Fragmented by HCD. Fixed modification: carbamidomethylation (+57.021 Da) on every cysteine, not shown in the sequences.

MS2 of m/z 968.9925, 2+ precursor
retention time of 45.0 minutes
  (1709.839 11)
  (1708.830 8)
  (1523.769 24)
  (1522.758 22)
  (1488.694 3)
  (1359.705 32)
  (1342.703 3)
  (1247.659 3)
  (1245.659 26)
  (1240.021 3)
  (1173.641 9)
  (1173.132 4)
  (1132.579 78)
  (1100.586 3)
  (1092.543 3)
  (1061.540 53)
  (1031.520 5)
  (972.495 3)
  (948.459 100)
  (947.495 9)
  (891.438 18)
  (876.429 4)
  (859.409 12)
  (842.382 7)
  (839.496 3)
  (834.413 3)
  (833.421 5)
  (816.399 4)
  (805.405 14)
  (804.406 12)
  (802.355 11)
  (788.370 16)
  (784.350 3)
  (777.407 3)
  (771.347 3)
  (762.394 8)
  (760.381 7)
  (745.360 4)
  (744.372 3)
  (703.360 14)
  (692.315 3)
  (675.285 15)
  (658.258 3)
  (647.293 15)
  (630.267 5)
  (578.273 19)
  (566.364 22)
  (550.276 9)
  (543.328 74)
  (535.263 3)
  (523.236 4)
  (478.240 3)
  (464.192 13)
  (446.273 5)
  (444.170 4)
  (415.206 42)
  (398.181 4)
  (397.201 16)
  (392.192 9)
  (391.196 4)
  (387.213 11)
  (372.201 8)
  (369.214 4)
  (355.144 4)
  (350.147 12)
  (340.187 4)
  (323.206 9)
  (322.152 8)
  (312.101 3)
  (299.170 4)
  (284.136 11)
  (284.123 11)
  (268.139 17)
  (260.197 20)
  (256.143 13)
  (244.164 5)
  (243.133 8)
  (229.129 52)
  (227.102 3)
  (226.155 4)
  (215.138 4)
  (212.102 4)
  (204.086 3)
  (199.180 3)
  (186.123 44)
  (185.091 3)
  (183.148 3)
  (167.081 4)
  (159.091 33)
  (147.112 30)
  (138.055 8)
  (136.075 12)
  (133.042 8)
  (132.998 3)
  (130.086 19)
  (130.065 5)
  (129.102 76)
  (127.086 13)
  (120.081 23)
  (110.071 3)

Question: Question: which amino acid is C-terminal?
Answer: K, lysine.

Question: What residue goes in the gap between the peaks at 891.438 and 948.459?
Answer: Measured gap 57.021 versus residue mass 57.021: a match to glycine (G).

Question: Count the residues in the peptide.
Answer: The peptide is 16 residues long.

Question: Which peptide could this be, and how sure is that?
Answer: (+43.01)-GKWYNLAIGSTCPWLK (secure, 99%)

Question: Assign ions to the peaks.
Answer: y1-H2O+ at 129.102 | y1-NH3+ at 130.086 | immonium C(cam) at 133.042 | immonium Y at 136.075 | y1+ at 147.112 | immonium W at 159.091 | b2-NH3+ at 212.102 | b2+ at 229.129 | y2+ at 260.197 | internal NLA at 299.170 | internal WY-CO at 322.152 | internal WY at 350.147 | a3+ at 387.213 | internal YNL at 391.196 | b3-H2O+ at 397.201 | b3-NH3+ at 398.181 | b3+ at 415.206 | internal CPW at 444.170 | y3+ at 446.273 | internal WYN at 464.192 | internal KWY at 478.240 | y4+ at 543.328 | a4+ at 550.276 | b4+ at 578.273 | b5-NH3+ at 675.285 | b5+ at 692.315 | y5+ at 703.360 | a6+ at 777.407 | b6-NH3+ at 788.370 | y6+ at 804.406 | b6+ at 805.405 | b7-NH3+ at 859.409 | b7+ at 876.429 | y7+ at 891.438 | y8+ at 948.459 | b8-NH3+ at 972.495 | y9+ at 1061.540 | y10+ at 1132.579 | y11+ at 1245.659 | y12+ at 1359.705 | y13+ at 1522.758 | y13+ iso1 at 1523.769 | y14+ at 1708.830 | y14+ iso1 at 1709.839

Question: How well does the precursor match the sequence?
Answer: The computed m/z is 968.9905; the error is therefore +2.0 ppm.